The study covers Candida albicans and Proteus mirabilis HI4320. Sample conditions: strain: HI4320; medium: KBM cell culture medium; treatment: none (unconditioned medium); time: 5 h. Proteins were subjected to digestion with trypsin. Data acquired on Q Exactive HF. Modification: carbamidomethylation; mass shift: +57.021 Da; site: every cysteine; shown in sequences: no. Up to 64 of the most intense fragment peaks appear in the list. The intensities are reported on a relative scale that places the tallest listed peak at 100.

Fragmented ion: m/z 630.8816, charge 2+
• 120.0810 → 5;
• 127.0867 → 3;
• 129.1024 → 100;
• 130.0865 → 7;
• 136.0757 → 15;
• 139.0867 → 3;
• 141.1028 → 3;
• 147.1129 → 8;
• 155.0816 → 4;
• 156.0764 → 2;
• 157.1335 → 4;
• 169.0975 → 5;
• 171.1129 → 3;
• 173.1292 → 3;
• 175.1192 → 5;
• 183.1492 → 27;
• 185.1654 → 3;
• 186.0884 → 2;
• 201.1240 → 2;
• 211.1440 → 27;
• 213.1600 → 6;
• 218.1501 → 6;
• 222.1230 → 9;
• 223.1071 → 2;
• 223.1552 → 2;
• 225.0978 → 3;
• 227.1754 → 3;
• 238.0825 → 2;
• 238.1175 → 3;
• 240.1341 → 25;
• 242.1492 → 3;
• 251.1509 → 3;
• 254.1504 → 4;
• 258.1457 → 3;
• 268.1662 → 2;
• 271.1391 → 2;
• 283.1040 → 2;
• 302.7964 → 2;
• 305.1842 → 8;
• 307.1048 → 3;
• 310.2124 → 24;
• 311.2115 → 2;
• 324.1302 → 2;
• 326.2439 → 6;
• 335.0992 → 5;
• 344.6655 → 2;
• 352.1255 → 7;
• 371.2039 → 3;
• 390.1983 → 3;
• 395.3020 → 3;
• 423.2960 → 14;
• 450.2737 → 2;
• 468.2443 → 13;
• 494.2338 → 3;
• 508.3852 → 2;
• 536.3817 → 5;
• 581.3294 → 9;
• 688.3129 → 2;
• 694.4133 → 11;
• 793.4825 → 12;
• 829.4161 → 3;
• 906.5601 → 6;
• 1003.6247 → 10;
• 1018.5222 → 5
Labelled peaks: 147.1129 y1 | 218.1501 y2 | 305.1842 y3 | 468.2443 y4 | 581.3294 y5 | 694.4133 y6 | 793.4825 y7 | 906.5601 y8 | 1003.6247 y9 | 258.1457 b2 | 129.1024 y1-H2O | 130.0865 y1-NH3 | 201.1240 y2-NH3 | 240.1341 b2-H2O | 450.2737 b4-H2O | 310.2124 int(PLV) | 326.2439 int(LVL) | 423.2960 int(PLVL) | 536.3817 int(PLVLL) | 136.0757 immonium Y
Potential peptides:
1. EKPLVLLYSAK, 99%
PTMs: none | Molecular formula: C60H101N13O16 | Monoisotopic mass: 1259.7489 Da | Backbone bonds with an ion: 9 of 10 | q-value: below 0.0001 | Organism: Proteus mirabilis | Precursor neutral mass: 1259.749 Da | Stretches of unproven order: E1-K2